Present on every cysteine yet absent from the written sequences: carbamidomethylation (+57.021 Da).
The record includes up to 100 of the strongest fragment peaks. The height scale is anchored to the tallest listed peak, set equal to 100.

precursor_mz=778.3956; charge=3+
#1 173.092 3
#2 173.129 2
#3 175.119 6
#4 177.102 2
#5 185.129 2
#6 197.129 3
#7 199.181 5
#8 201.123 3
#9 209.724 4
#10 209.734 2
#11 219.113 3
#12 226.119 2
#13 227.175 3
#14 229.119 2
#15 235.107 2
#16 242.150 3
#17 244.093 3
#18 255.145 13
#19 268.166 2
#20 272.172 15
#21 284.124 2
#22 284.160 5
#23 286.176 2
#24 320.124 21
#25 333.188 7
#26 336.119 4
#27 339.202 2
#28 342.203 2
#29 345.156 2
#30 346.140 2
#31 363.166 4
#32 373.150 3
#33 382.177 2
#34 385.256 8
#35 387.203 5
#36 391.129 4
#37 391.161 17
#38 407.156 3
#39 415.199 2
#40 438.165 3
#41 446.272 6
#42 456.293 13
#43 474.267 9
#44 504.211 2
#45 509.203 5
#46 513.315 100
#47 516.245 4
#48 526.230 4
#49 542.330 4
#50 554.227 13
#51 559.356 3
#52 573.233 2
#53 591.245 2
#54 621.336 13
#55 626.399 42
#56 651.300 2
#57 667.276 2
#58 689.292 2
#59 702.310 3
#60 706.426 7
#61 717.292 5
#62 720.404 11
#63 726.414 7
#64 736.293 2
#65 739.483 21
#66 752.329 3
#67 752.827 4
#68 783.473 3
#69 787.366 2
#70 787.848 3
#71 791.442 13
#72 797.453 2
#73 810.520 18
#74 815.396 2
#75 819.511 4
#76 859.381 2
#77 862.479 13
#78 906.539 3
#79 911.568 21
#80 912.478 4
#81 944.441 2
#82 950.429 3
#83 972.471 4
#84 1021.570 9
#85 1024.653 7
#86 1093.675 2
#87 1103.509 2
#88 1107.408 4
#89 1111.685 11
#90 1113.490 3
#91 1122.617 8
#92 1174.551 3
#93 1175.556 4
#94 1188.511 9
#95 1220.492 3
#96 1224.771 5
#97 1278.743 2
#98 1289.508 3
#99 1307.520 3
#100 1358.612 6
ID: GIPQLM(+15.99)SELEEDIAAVFPTTR (confidence 90%)
PTMs: oxidation on M6
Molecular formula: C102H165N25O35S
Cleavages seen: 8 of 20
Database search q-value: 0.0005
Source protein: Phosphoenolpyruvate carboxylase (ppc, Q0K7M4)
Species: Cupriavidus necator
Neutral mass: 2332.165 Da
Order not shown by the fragments: G1-P3, Q4-D12, P18-T20
Peak assignments: 175.119 y1, 268.166 b3, 474.267 y4, 621.336 y5, 720.404 y6, 791.442 y7, 862.479 y8, 1358.612 b12

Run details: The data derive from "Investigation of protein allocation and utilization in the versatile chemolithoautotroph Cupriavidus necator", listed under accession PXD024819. Sampled organism(s): Cupriavidus necator H16. Experimental condition: strain: H16 (DSM 428); genome: GCA_000009285.2; material: whole cells; setting: chemostat steady state; medium: minimal medium, ammonium limitation (fructose carbon source); dilution rate: 0.25 per hour. Digestion was done with trypsin. Fragmentation: HCD; instrument: Q Exactive HF.